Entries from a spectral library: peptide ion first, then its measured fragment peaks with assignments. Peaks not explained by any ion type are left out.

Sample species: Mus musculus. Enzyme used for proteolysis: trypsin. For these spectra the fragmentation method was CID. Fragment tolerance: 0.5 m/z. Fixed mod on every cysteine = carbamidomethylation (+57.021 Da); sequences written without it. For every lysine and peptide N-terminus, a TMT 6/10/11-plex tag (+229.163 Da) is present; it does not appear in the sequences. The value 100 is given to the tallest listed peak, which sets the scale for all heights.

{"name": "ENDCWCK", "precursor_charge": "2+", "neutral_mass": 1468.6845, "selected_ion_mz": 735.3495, "m_z": [376.12,473.20,536.17,588.05,588.88,722.21,726.60,882.14,883.20,934.07,997.09,1111.23,1112.17], "height": [7.90,4.95,7.21,100.00,8.82,7.54,46.80,56.74,6.22,4.83,3.92,10.50,4.86], "annotation": ["y1","b2","y2","b3","b3 iso1","y3","p-H2O^2+","y4","y4 iso1","b5","y5","y6","y6 iso1"]}
How sure: very high, 99%

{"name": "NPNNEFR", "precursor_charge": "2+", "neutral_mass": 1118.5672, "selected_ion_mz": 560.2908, "m_z": [175.19,305.24,316.27,322.31,344.25,548.33,551.66,669.38,770.37,776.33,777.35,781.34,798.43,945.41,946.48], "height": [3.85,6.42,4.68,70.21,23.77,2.82,41.16,6.18,6.36,31.62,3.94,2.35,100.00,11.29,1.68], "annotation": ["y1","y2-NH3","a1","y2","b1","y4-NH3","p-H2O^2+","b4","a5","y6","y6 iso1","b5-NH3","b5","b6","b6 iso1"]}
How sure: very high, 99%

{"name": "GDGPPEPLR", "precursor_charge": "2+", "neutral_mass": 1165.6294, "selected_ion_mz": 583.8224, "m_z": [368.27,385.31,402.27,403.37,459.16,574.88,708.34,754.24,764.21,765.28,766.30,782.26,783.34,992.51], "height": [11.21,47.51,89.01,6.73,11.55,36.55,8.56,8.52,6.43,100.00,9.80,65.09,5.98,18.36], "annotation": ["y3-NH3","y3","b2","b2 iso1","b3","p-H2O^2+","y6","a6","b6-H2O","y7","y7 iso1","b6","b6 iso1","b8"]}
How sure: very high, 98%

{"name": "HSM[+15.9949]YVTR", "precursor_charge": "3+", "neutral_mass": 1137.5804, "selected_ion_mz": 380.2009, "m_z": [158.05,175.08,259.12,276.16,301.27,367.16,374.22,386.68,454.21,538.15,539.13,601.12], "height": [6.71,19.13,8.74,11.42,27.79,28.84,100.00,6.02,6.67,36.04,6.16,9.59], "annotation": ["y1-NH3","y1","y2-NH3","y2","b3^2+","b1","p-H2O^3+","y6^2+","b2","y4","y4 iso1","b3"]}
How sure: very high, 99%